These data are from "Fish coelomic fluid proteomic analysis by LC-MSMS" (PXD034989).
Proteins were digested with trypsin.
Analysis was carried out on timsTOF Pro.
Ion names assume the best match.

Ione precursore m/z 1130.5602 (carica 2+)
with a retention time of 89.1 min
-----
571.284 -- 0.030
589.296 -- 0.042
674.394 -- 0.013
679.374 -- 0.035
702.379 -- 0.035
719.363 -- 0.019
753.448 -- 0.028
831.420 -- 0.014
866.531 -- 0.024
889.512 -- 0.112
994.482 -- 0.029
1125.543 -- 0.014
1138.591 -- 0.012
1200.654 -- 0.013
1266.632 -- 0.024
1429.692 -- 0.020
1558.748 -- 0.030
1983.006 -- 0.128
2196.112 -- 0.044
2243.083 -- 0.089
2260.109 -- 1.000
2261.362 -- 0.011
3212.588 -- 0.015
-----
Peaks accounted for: 679.37 y5 | 889.51 y7 | 1266.63 y10 | 1429.69 y11 | 1558.75 y12 | 1983.01 y16 | 589.30 b5 | 702.38 b6 | 831.42 b7 | 994.48 b8 | 571.28 b5-18 | 2260.11 precursor
Leading candidate: YNPTLIEYETM[+15.9949]PIYELVR - 90%
Formula: C104H158N22O32S | Explained intensity: 84% | Bond coverage: 7 of 17 | Neutral mass: 2259.106 Da